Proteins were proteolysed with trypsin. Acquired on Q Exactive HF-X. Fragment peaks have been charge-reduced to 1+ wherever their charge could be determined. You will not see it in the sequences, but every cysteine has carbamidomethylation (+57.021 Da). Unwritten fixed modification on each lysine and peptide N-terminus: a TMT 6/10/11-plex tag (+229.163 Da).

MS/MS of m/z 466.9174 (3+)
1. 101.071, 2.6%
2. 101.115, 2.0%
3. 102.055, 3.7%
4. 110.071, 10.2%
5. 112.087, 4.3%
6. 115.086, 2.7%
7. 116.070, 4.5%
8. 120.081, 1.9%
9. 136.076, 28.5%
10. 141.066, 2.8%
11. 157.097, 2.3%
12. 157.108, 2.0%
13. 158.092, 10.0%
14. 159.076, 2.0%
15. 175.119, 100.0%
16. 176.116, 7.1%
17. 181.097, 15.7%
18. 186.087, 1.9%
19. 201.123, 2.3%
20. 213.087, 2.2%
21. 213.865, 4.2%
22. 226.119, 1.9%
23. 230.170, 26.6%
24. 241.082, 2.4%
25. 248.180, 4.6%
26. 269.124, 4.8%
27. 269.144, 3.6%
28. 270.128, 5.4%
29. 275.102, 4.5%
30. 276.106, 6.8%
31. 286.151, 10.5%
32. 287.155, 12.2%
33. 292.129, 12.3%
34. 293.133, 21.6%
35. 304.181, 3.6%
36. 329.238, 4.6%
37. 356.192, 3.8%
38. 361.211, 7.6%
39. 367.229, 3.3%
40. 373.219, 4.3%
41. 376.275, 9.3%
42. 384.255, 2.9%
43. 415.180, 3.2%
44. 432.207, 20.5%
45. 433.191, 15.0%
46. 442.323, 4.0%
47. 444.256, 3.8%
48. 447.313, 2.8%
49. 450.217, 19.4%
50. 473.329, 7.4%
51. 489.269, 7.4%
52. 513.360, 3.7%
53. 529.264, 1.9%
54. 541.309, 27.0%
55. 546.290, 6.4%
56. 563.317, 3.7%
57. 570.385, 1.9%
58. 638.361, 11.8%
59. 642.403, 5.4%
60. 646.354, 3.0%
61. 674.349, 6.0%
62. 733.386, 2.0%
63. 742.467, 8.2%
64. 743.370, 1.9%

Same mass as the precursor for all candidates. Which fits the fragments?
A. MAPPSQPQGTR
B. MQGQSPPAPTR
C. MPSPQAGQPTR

Best fit: B
The matched b and y ions number 2 for A, 9 for B and 3 for C.

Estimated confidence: 99%
Interpreted peaks: 101.071 imm(Q), 112.087 imm(R-NH3), 157.108 y1-H2O+, 158.092 y1-NH3+, 175.119 y1+, 230.170 intact tag, 356.192 y3-NH3+, 361.211 b1+, 373.219 y3+, 444.256 y4+, 489.269 b2+, 529.264 b3-NH3+, 541.309 y5+, 546.290 b3+, 638.361 y6+, 646.354 a4+, 674.349 b4+, 743.370 b5-H2O+